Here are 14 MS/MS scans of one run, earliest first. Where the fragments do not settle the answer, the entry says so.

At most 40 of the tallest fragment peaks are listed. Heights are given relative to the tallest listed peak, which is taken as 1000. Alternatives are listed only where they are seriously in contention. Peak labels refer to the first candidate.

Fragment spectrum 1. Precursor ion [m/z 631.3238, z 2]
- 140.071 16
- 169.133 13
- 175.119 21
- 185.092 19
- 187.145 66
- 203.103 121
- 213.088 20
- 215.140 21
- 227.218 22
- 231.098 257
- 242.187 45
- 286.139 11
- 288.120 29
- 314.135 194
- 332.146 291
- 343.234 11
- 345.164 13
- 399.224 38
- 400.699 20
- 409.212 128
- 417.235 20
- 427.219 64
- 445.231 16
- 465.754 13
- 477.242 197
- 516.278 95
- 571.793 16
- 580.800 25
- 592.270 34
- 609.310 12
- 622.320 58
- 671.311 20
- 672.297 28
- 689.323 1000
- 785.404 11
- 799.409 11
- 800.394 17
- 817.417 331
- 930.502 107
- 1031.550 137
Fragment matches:
  175.119 y1
  477.242 y4
  592.270 y5
  689.323 y6
  345.164 y6++
  817.417 y7
  409.212 y7++
  930.502 y8
  465.754 y8++
  1031.550 y9
  516.278 y9++
  580.800 y10++
  231.098 b2
  332.146 b3
  445.231 b4
  785.404 b7
  671.311 y6-H2O
  672.297 y6-NH3
  799.409 y7-H2O
  800.394 y7-NH3
  400.699 y7-NH3++
  571.793 y10-H2O++
  213.088 b2-H2O
  314.135 b3-H2O
  427.219 b4-H2O
  203.103 a2
  417.235 a4
  622.320 p-H2O++
  187.145 TI-CO internal
  215.140 TI internal
  242.187 IK internal
  343.234 TIK internal
First choice: TETIKPDSQSR (0.99)
Modified residues: none; Elemental formula: C51H88N16O21; Species: Danio rerio

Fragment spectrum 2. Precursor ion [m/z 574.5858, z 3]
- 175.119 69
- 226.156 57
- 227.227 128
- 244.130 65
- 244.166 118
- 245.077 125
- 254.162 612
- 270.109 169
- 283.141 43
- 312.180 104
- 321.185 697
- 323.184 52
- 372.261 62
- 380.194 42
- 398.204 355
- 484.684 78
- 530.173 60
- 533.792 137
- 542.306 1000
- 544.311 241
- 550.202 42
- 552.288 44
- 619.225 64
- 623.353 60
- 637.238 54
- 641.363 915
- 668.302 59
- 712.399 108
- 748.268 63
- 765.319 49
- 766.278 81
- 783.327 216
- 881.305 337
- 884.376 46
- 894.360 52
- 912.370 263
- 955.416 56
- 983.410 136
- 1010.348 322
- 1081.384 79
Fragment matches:
  244.166 y2
  372.261 y3
  544.311 y5
  641.363 y6
  321.185 y6++
  712.399 y7
  783.327 y14++
  254.162 b2
  550.202 b4
  637.238 b5
  766.278 b6
  881.305 b7
  1010.348 b8
  1081.384 b9
  226.156 y2-H2O
  623.353 y6-H2O
  312.180 y6-H2O++
  323.184 b3-H3PO4
  619.225 b5-H2O
  668.302 b6-H3PO4
  748.268 b6-H2O
  912.370 b8-H3PO4
  983.410 b9-H3PO4
  244.130 DK internal
  245.077 ED internal
  270.109 PGD internal
  398.204 PGDK internal
First choice: RPS[Phospho]ESEDEAPGDKPK (0.98)
Modified residues: phosphorylation on S3; Elemental formula: C67H109N20O31P; Species: Danio rerio

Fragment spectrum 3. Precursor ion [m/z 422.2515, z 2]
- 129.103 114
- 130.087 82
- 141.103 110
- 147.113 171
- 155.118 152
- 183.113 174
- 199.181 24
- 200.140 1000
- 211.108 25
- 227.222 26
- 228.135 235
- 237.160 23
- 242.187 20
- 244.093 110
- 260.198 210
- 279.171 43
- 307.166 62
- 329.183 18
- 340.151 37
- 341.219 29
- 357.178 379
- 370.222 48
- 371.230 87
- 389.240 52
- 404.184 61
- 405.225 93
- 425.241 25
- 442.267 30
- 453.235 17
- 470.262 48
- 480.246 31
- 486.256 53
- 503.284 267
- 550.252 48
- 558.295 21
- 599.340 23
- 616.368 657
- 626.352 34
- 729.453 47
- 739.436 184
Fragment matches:
  147.113 y1
  260.198 y2
  389.240 y3
  503.284 y4
  616.368 y5
  729.453 y6
  228.135 b2
  341.219 b3
  129.103 y1-H2O
  130.087 y1-NH3
  242.187 y2-H2O
  371.230 y3-H2O
  486.256 y4-NH3
  599.340 y5-NH3
  211.108 b2-NH3
  200.140 a2
  244.093 NE internal
  357.178 LNE internal
  470.262 ILNE internal
First choice: NILNEIK (0.99)
Modified residues: none; Elemental formula: C37H66N10O12; Species: Danio rerio

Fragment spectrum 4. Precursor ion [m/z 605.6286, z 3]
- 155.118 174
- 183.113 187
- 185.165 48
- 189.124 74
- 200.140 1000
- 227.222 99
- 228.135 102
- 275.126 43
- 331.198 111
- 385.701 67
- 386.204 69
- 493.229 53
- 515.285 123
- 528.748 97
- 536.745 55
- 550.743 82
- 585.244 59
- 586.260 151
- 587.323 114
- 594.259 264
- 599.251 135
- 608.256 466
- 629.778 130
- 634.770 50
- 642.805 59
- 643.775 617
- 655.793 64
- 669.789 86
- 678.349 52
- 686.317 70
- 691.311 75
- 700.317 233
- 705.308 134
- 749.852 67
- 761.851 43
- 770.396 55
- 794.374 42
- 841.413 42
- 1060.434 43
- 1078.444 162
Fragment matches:
  331.198 y3
  515.285 y5
  678.349 y6
  841.413 y7
  275.126 b2
  770.396 b7
  385.701 b7++
  386.204 b7++ M+1
First choice: HHLIGPDMAYYPSPSK selected as M+2 (0.80)

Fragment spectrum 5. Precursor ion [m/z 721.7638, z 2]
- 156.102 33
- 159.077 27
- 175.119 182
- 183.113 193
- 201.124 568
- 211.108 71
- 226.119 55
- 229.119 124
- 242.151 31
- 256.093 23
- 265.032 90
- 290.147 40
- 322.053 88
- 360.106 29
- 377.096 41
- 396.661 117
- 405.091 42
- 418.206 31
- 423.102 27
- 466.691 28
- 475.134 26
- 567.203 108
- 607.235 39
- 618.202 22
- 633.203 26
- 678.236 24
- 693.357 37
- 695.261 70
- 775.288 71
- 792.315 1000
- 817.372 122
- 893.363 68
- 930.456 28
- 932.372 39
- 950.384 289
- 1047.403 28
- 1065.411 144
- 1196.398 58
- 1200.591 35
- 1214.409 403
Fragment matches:
  175.119 y1
  290.147 y2
  418.206 y3
  567.203 y4
  695.261 y5
  792.315 y6
  396.661 y6++
  893.363 y7
  950.384 y8
  1065.411 y9
  1214.409 y10
  229.119 b2
  678.236 y5-NH3
  775.288 y6-NH3
  932.372 y8-H2O
  466.691 y8-H2O++
  1047.403 y9-H2O
  1196.398 y10-H2O
  211.108 b2-H2O
  360.106 b3-H2O
  475.134 b4-H2O
  633.203 b6-H2O
  201.124 a2
  159.077 GT internal
  226.119 PQ internal
  265.032 C[+45.9877]D internal
  322.053 C[+45.9877]DG internal
  423.102 C[+45.9877]DGT internal
  618.202 PQC[+45.9877]QD internal
First choice: Q[+0.9840]VC[+45.9877]DGTPQC[+45.9877]QDR (0.90)
Species: Danio rerio

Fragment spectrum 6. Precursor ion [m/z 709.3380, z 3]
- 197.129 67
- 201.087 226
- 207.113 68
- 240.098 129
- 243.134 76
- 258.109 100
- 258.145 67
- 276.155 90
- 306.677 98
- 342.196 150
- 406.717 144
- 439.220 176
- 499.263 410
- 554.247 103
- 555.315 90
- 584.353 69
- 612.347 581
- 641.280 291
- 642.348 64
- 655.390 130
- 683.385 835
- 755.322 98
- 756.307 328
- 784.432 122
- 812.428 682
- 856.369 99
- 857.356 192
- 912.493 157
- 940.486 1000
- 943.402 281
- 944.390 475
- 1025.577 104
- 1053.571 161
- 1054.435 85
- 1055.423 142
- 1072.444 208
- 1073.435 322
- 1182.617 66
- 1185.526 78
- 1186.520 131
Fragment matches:
  276.155 y2
  439.220 y3
  554.247 y4
  641.280 y5
  756.307 y6
  857.356 y7
  944.390 y8
  1073.435 y9
  1186.520 y10
  499.263 b4
  612.347 b5
  306.677 b5++
  683.385 b6
  342.196 b6++
  812.428 b7
  406.717 b7++
  940.486 b8
  1053.571 b9
  1182.617 b10
  258.145 y2-H2O
  1055.423 y9-H2O
  584.353 a5
  655.390 a6
  784.432 a7
  912.493 a8
  1025.577 a9
  201.087 AE internal
  240.098 EQ-H2O internal
  243.134 EI internal
  258.109 EQ internal
First choice: RVNEIAEQLESTN[Deamidated]SDYEK (0.80) / RVNEIAEQLESTNSDYEK selected as M+1 (0.20)
The extra dalton could be deamidation or an isotope peak.
Species: Danio rerio

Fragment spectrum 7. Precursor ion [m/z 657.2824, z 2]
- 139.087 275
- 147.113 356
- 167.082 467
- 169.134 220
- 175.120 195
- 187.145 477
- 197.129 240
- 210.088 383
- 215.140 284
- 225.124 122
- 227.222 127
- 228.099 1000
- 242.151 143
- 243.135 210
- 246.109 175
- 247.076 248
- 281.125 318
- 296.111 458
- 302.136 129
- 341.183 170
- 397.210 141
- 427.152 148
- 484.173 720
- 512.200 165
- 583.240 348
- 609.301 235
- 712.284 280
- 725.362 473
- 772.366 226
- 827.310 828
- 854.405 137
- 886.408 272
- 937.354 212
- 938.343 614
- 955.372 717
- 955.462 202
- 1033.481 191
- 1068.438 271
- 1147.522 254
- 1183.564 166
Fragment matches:
  147.113 y1
  296.111 y2
  427.152 y3
  484.173 y4
  583.240 y5
  712.284 y6
  827.310 y7
  955.372 y8
  246.109 b3
  937.354 y8-H2O
  938.343 y8-NH3
  228.099 b3-H2O
  341.183 b4-H2O
  187.145 TL-CO internal
  197.129 TL-H2O internal
  215.140 TL internal
  242.151 LQ internal
First choice: GSTLQDEVGMC[+45.9877]K (0.90)
Species: Danio rerio

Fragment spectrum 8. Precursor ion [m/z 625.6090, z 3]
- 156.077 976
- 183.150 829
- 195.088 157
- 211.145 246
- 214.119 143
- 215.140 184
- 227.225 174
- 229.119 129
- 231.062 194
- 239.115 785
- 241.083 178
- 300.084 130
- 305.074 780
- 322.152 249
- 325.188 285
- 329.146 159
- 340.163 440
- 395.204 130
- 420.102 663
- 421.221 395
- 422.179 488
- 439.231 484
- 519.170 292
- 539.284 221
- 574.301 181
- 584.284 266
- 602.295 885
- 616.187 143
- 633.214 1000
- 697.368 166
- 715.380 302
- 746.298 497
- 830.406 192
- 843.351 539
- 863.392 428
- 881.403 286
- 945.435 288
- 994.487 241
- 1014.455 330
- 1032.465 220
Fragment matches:
  156.077 y1
  305.074 y2
  420.102 y3
  519.170 y4
  633.214 y5
  746.298 y6
  843.351 y7
  422.179 y7++
  239.115 b2
  340.163 b3
  439.231 b4
  602.295 b5
  715.380 b6
  830.406 b7
  945.435 b8
  1032.465 b9
  616.187 y5-NH3
  322.152 b3-H2O
  421.221 b4-H2O
  584.284 b5-H2O
  697.368 b6-H2O
  1014.455 b9-H2O
  574.301 a5
  183.150 PI-CO internal
  211.145 PI internal
  214.119 NV internal
  229.119 ID internal
  231.062 DD internal
  325.188 PIN internal
  329.146 NVD internal
  539.284 PINVD internal
First choice: THTVYIDDSPINVDC[+45.9877]H (0.90)
Species: Danio rerio

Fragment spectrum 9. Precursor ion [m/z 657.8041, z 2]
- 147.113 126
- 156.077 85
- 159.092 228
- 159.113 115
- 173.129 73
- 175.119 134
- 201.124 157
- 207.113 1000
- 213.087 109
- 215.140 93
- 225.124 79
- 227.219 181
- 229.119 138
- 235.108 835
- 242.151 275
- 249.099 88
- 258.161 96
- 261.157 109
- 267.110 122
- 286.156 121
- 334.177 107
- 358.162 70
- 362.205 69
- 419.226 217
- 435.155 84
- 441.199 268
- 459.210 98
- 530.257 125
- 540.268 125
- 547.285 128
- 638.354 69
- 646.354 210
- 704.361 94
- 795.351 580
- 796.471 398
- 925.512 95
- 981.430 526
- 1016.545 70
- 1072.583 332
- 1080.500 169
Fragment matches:
  147.113 y1
  261.157 y2
  362.205 y3
  419.226 y4
  547.285 y5
  646.354 y6
  795.351 y7
  981.430 y8
  1080.500 y9
  235.108 b2
  334.177 b3
  530.257 y5-NH3
  207.113 a2
  258.161 VW-CO internal
  286.156 VW internal
  435.155 VWC[+45.9877] internal
  159.092 immonium W
First choice: AYVWC[+45.9877]VQGTNK (0.90)
Species: Danio rerio

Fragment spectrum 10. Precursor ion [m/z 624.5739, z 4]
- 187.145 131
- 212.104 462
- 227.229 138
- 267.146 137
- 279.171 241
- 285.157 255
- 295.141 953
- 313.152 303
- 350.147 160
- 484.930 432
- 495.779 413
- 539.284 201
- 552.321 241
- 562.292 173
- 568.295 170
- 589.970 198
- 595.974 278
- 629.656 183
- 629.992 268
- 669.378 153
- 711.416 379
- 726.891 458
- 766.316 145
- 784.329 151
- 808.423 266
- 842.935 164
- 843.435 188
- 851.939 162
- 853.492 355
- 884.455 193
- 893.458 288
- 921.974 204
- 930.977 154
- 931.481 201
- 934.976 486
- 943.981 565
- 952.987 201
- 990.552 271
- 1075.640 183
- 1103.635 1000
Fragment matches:
  279.171 y2
  711.416 b6
  853.492 b8
  990.552 b9
  495.779 b9++
  1103.635 b10
  552.321 b10++
  669.378 b12++
  726.891 b13++
  484.930 b13+++
  808.423 b14++
  539.284 b14+++
  851.939 b15++
  568.295 b15+++
  952.987 b17++
  842.935 b15-H2O++
  893.458 b16-H2O++
  943.981 b17-H2O++
  1075.640 a10
  212.104 PGG internal
  313.152 TPGG internal
  350.147 PHD internal
  843.435 b15-H2O++ M+1
First choice: RVILNDAAHLPHDYSTTPGGTLF (0.90)
Modified residues: none; Elemental formula: C112H171N31O34; Species: Danio rerio

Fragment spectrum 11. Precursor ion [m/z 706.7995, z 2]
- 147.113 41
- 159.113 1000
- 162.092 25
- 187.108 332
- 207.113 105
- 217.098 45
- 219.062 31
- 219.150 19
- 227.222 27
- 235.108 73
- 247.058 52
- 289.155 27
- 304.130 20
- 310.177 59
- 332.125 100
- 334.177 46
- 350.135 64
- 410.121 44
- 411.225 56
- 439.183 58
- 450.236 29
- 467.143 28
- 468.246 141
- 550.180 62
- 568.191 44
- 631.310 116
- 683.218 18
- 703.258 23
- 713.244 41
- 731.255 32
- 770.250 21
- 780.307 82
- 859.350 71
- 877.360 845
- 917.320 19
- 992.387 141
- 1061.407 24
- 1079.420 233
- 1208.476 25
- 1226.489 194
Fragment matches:
  147.113 y1
  310.177 y2
  411.225 y3
  468.246 y4
  631.310 y5
  780.307 y6
  877.360 y7
  439.183 y7++
  992.387 y8
  1079.420 y9
  1226.489 y10
  187.108 b2
  334.177 b3
  450.236 y4-H2O
  859.350 y7-H2O
  1061.407 y9-H2O
  1208.476 y10-H2O
  159.113 a2
  207.113 FS-CO internal
  217.098 FS-H2O internal
  219.062 PC[+45.9877]-CO internal
  235.108 FS internal
  247.058 PC[+45.9877] internal
  332.125 FSD-H2O internal
  350.135 FSD internal
  410.121 PC[+45.9877]Y internal
  467.143 PC[+45.9877]YG internal
  568.191 PC[+45.9877]YGT internal
  731.255 PC[+45.9877]YGTY internal
First choice: SVFSDPC[+45.9877]YGTYK (0.90)

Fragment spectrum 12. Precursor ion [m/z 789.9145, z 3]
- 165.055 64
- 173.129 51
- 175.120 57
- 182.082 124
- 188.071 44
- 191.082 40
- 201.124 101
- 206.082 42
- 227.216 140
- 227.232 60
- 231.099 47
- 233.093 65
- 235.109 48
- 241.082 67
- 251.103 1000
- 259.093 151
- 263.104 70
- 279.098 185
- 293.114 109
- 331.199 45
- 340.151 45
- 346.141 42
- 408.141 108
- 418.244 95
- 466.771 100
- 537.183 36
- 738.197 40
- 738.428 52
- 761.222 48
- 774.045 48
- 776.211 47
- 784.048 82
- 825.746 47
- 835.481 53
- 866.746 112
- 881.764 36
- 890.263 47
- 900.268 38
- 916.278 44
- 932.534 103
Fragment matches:
  182.082 y1
  279.098 b2
  408.141 b3
  537.183 b4
  293.114 y2-H2O
  251.103 a2
  231.099 EE-CO internal
  241.082 EE-H2O internal
  259.093 EE internal
First choice: DYEEVAADSTDDC[Methylthio]GEDEEEY, carrying a calcium ion in place of two protons (+37.947 Da) at an undetermined site (0.40)

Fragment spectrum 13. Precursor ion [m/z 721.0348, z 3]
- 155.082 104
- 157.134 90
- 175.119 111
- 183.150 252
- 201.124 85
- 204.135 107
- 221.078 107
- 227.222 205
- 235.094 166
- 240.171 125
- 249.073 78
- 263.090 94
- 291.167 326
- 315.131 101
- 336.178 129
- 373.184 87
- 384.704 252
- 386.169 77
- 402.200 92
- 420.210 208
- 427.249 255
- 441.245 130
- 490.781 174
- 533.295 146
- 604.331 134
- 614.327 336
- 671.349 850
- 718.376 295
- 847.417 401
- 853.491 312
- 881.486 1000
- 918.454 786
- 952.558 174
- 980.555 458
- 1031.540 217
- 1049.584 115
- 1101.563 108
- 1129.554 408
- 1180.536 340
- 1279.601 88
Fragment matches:
  204.135 y2
  291.167 y3
  420.210 y4
  533.295 y5
  604.331 y6
  718.376 y7
  847.417 y8
  918.454 y9
  1031.540 y10
  1180.536 y11
  1279.601 y12
  373.184 b3
  614.327 b5
  671.349 b6
  336.178 b6++
  384.704 b7++
  881.486 b8
  441.245 b8++
  980.555 b9
  490.781 b9++
  1129.554 b10
  402.200 y4-H2O
  853.491 a8
  952.558 a9
  1101.563 a10
  155.082 GP internal
  221.078 VC[+45.9877]-CO internal
  235.094 C[+45.9877]I-CO internal
  249.073 VC[+45.9877] internal
  263.090 C[+45.9877]I internal
  315.131 AEN internal
  386.169 AENA internal
First choice: RTDLQGPIVC[+45.9877]IAENALESGK selected as M+1 (0.90)
Species: Danio rerio

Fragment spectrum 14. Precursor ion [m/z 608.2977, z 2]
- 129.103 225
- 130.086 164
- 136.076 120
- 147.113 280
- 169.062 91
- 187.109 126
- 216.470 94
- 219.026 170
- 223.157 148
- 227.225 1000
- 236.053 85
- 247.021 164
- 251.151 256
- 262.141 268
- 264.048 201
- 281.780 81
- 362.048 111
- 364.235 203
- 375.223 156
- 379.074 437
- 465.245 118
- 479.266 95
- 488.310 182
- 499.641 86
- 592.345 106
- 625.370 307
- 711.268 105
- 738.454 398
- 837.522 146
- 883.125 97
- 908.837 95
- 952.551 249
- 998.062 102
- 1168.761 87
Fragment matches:
  147.113 y1
  262.141 y2
  375.223 y3
  488.310 y4
  625.370 y5
  738.454 y6
  837.522 y7
  952.551 y8
  264.048 b2
  379.074 b3
  129.103 y1-H2O
  130.086 y1-NH3
  247.021 b2-NH3
  362.048 b3-NH3
  711.268 b6-NH3
  236.053 a2
  223.157 LH-CO internal
  251.151 LH internal
  364.235 LHL internal
  465.245 DVLH internal
  479.266 HLLD internal
First choice: C[+45.9877]NDVLHLLDK (0.90)
Species: Danio rerio

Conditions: The sample comes from Danio rerio. The study asks how the germline-specific cap-binding protein eIF4E1b stores and represses maternal mRNAs in zebrafish. Interaction partners were identified by anti-GFP immunoprecipitation with mass spectrometry from oocytes and embryos expressing GFP-tagged eIF4E1b or eIF4E1c, with wild-type lysates as bead controls. TMT proteomics of embryo stages and proteomics of mutant gonads were also performed. Proteolysis was carried out with trypsin. The fragmentation method was HCD.